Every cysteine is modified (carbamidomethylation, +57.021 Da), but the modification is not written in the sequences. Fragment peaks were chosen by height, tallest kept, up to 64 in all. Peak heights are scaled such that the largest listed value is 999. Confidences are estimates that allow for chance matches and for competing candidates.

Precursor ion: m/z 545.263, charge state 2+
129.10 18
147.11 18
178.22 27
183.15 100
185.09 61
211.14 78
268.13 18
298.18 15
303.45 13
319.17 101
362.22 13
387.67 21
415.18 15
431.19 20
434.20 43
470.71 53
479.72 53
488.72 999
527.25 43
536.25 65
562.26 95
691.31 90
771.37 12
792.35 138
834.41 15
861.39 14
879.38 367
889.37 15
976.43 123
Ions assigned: y3 +SGR 319.17 | y4 +D 434.20 | y5 +Q 562.26 | y6 +E 691.31 | y7 +T 792.35 | y8 +S 879.38 | y9 +P 976.43 | y9(2+) 488.72 | b2 +LP 211.14 | b3 +S 298.18 | y7-18(2+) 387.67 | y8-18(2+) 431.19 | y9-18(2+) 479.72 | a2 183.15 | p-18(2+) 536.25 | int(PS) 185.09 | int(PSTE) 415.18
Assignment: LPSTEQDSGR
Certainty: firm
PTMs: none | Molecular formula: C43H72N14O19 | Monoisotopic mass: 1088.5098 Da | Explained intensity: 90% | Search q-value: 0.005 | Neutral mass: 1088.511 Da

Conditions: The sample: run type: standard; material: synthetic tryptic peptide pool. Mass spectrometer: Orbitrap Fusion ETD. Fragmentation method: HCD. Source: synthetic peptides.